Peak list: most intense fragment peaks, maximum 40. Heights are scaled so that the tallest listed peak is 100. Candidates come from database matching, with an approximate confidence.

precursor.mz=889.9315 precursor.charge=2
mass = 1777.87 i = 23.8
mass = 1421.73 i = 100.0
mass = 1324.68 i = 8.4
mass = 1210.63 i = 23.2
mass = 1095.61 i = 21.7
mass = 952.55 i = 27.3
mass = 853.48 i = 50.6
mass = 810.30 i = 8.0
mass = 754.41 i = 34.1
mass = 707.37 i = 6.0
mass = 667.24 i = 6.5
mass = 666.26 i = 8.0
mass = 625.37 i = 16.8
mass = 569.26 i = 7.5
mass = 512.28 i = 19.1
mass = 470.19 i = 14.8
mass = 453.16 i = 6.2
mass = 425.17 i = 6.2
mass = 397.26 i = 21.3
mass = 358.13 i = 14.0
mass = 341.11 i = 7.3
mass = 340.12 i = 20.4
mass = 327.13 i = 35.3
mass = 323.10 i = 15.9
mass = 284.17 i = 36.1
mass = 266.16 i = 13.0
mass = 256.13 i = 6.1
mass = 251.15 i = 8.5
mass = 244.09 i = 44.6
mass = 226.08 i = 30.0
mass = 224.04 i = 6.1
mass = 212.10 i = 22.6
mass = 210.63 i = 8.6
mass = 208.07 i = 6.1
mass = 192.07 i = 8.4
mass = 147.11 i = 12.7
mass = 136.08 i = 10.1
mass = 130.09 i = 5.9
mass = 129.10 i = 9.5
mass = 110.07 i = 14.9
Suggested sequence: ENNPNDE(+14.02)VVELDLHK - high
PTMs: methylation on E7
Chemical formula: C75H119N21O29
Theoretical neutral mass: 1777.8483 Da
Precursor error: +0.1 ppm
Bonds covered: 13 of 14
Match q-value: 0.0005
Precursor neutral mass: 1777.848 Da
Order not shown by the fragments: E1-N2
Ions assigned:
mass = 1777.87 i = 23.8 ann = n/a
mass = 1421.73 i = 100.0 ann = y_12
mass = 1324.68 i = 8.4 ann = y_11
mass = 1210.63 i = 23.2 ann = y_10
mass = 1095.61 i = 21.7 ann = y_9
mass = 952.55 i = 27.3 ann = y_8
mass = 853.48 i = 50.6 ann = y_7
mass = 810.30 i = 8.0 ann = b_7-17
mass = 754.41 i = 34.1 ann = y_6
mass = 707.37 i = 6.0 ann = n/a
mass = 667.24 i = 6.5 ann = b_6-17
mass = 666.26 i = 8.0 ann = n/a
mass = 625.37 i = 16.8 ann = y_5
mass = 569.26 i = 7.5 ann = PNDE(+14.02)V internal
mass = 512.28 i = 19.1 ann = y_4
mass = 470.19 i = 14.8 ann = PNDE(+14.02) internal
mass = 453.16 i = 6.2 ann = n/a
mass = 425.17 i = 6.2 ann = n/a
mass = 397.26 i = 21.3 ann = y_3
mass = 358.13 i = 14.0 ann = n/a
mass = 341.11 i = 7.3 ann = b_3-17
mass = 340.12 i = 20.4 ann = b_3-18
mass = 327.13 i = 35.3 ann = PND internal
mass = 323.10 i = 15.9 ann = n/a
mass = 284.17 i = 36.1 ann = y_2
mass = 266.16 i = 13.0 ann = y_2-18
mass = 256.13 i = 6.1 ann = n/a
mass = 251.15 i = 8.5 ann = LH internal
mass = 244.09 i = 44.6 ann = b_2
mass = 226.08 i = 30.0 ann = b_2-18
mass = 224.04 i = 6.1 ann = n/a
mass = 212.10 i = 22.6 ann = NP internal
mass = 210.63 i = 8.6 ann = n/a
mass = 208.07 i = 6.1 ann = n/a
mass = 192.07 i = 8.4 ann = n/a
mass = 147.11 i = 12.7 ann = y_1
mass = 136.08 i = 10.1 ann = n/a
mass = 130.09 i = 5.9 ann = y_1-17
mass = 129.10 i = 9.5 ann = y_1-18
mass = 110.07 i = 14.9 ann = Imm-H

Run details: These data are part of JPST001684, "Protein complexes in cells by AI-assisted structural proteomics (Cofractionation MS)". Taxon: Bacillus subtilis subsp. subtilis str. 168. Sample conditions: strain: 168. The digest was prepared with trypsin. Which instrument? Q Exactive.